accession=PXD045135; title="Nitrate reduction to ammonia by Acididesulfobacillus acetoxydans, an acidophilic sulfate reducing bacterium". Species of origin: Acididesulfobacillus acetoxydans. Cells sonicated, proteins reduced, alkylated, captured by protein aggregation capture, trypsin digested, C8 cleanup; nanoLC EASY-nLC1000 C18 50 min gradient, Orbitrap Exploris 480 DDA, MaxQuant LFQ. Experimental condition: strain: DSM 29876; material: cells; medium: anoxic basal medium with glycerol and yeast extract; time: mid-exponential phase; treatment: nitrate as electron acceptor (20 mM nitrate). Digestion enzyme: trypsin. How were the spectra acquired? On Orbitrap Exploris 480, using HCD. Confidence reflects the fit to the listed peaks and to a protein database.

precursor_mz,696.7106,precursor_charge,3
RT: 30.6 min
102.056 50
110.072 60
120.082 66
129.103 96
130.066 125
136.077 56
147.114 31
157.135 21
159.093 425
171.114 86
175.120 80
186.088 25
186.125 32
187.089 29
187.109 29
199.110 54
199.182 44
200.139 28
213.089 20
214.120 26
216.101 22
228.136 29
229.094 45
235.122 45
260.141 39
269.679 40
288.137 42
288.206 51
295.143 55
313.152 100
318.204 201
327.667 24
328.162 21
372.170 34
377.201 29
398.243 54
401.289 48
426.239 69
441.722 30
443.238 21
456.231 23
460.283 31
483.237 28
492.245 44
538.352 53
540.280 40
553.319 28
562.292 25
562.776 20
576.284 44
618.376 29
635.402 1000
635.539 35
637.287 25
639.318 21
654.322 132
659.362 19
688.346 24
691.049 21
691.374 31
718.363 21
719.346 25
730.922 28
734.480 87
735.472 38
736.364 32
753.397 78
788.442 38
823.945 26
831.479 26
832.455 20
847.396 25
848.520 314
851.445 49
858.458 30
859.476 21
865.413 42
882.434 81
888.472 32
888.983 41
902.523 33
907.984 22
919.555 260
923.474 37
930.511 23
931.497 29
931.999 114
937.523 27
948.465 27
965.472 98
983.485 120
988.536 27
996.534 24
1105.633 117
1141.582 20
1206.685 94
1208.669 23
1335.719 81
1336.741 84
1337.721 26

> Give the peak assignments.
175.120 = y1 +R | 288.206 = y2 +L | 401.289 = y3 +I | 538.352 = y4 +H | 269.679 = y4++ | 635.402 = y5 +P | 318.204 = y5++ | 734.480 = y6 +V | 848.520 = y7 +N | 919.555 = y8 +A | 460.283 = y8++ | 1105.633 = y9 +W | 553.319 = y9++ | 1206.685 = y10 +T | 1335.719 = y11 +E | 888.472 = y15++ | 199.110 = b2 +PT | 313.152 = b3 +N | 426.239 = b4 +I | 540.280 = b5 +N | 654.322 = b6 +N | 753.397 = b7 +V | 882.434 = b8 +E | 983.485 = b9 +T | 618.376 = y5-NH3 | 831.479 = y7-NH3 | 902.523 = y8-NH3 | 659.362 = y11-H2O++ | 295.143 = b3-H2O | 637.287 = b6-NH3 | 736.364 = b7-NH3 | 865.413 = b8-NH3 | 965.472 = b9-H2O | 171.114 = a2 | 398.243 = a4 | 186.088 = AN internal | 186.125 = NV-CO internal | 200.139 = NI-CO internal | 214.120 = NV internal | 216.101 = TN internal | 228.136 = NI internal | 229.094 = NN internal | 235.122 = PH internal | 260.141 = TW-CO internal | 288.137 = TW internal | 328.162 = NNV internal | 372.170 = WAN internal | 102.056 = immonium E | 110.072 = immonium H | 159.093 = immonium W

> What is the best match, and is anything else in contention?
1) PTNINNVETWANVPHILR | 99%

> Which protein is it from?
NADH:ubiquinone reductase (H+-translocating) (DEACI_0615, A0A8S0WF70), residues 374 to 391.

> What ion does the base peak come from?
The ion at m/z 635.402 is y5, corresponding to the last 5 residues (PHILR), charge 1+.

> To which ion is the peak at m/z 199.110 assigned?
The ion b2 gives the peak at m/z 199.110; it corresponds to the first 2 residues (PT), charge 1+.